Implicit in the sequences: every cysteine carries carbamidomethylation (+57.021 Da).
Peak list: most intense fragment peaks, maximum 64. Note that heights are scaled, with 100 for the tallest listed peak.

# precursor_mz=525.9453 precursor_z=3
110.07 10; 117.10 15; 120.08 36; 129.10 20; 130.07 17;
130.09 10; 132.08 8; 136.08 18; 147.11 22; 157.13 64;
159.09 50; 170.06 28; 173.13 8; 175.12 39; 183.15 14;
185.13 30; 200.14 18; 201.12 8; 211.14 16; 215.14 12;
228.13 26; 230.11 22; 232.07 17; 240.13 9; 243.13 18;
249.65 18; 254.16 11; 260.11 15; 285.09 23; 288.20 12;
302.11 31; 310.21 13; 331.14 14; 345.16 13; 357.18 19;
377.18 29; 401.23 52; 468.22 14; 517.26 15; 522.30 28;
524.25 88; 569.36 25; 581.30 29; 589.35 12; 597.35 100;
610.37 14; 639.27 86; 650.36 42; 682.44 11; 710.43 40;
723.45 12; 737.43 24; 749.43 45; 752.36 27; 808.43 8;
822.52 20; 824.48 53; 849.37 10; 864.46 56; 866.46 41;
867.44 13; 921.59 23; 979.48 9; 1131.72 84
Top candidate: RPFPVLNLDFSDR [confident, 99%]
Mods: none
Calculated monoisotopic mass: 1574.8205 Da
Precursor mass error: -4.1 ppm
Share of listed intensity explained: 38%
Bond coverage: 10 of 12
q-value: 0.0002
Marked peaks:
110.07 10 unassigned; 117.10 15 unassigned; 120.08 36 Imm-F; 129.10 20 unassigned; 130.07 17 unassigned;
130.09 10 unassigned; 132.08 8 unassigned; 136.08 18 unassigned; 147.11 22 unassigned; 157.13 64 unassigned;
159.09 50 unassigned; 170.06 28 unassigned; 173.13 8 unassigned; 175.12 39 y1; 183.15 14 unassigned;
185.13 30 unassigned; 200.14 18 unassigned; 201.12 8 unassigned; 211.14 16 unassigned; 215.14 12 unassigned;
228.13 26 unassigned; 230.11 22 unassigned; 232.07 17 unassigned; 240.13 9 unassigned; 243.13 18 unassigned;
249.65 18 b4^2+; 254.16 11 b2; 260.11 15 unassigned; 285.09 23 unassigned; 288.20 12 unassigned;
302.11 31 unassigned; 310.21 13 int. PVL; 331.14 14 unassigned; 345.16 13 unassigned; 357.18 19 unassigned;
377.18 29 y3; 401.23 52 b3; 468.22 14 unassigned; 517.26 15 unassigned; 522.30 28 unassigned;
524.25 88 y4; 569.36 25 a5; 581.30 29 unassigned; 589.35 12 unassigned; 597.35 100 b5;
610.37 14 unassigned; 639.27 86 y5; 650.36 42 unassigned; 682.44 11 a6; 710.43 40 b6;
723.45 12 unassigned; 737.43 24 unassigned; 749.43 45 unassigned; 752.36 27 y6; 808.43 8 unassigned;
822.52 20 unassigned; 824.48 53 b7; 849.37 10 y7-17; 864.46 56 unassigned; 866.46 41 unassigned;
867.44 13 unassigned; 921.59 23 unassigned; 979.48 9 y8; 1131.72 84 unassigned

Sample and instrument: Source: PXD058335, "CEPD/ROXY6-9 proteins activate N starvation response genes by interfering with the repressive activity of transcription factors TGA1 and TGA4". Species: Arabidopsis thaliana. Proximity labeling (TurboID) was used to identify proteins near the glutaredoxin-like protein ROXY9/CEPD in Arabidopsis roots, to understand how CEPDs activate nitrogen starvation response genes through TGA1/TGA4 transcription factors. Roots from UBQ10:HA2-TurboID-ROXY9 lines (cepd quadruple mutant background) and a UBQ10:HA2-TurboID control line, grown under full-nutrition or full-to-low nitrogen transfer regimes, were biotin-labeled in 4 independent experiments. The sample: strain: Col-0; material: root; treatment: biotin 150 µM, 1 h; extract: streptavidin pull-down of biotinylated proteins. Digested with trypsin. The instrument in this experiment was Q Exactive HF. Fragment peaks have been charge-reduced to 1+ wherever their charge could be determined.